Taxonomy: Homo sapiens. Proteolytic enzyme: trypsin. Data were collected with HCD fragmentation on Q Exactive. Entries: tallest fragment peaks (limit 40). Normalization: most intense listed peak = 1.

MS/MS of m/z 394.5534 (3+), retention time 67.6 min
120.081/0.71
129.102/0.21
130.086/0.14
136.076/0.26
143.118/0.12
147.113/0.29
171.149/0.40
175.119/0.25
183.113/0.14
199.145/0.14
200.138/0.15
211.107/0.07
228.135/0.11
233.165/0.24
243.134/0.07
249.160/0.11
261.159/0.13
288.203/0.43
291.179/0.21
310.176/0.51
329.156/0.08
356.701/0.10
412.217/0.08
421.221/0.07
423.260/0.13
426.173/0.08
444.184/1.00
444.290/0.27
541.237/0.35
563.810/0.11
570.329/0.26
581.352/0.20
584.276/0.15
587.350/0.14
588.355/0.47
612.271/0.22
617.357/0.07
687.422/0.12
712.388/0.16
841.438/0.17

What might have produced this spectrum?
LNIEMHAVVR (prob. 0.99)

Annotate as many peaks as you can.
y1 (175.119); y4 (444.290); y5 (581.352); y5 2+ (291.179); y6 (712.388); y6 2+ (356.701); y7 (841.438); y7 2+ (421.221); b2 (228.135); y7-H2O 2+ (412.217); b2-NH3 (211.107); b5-NH3 (584.276); a2 (200.138)

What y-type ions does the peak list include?
y1, y4, y5, y6 and y7.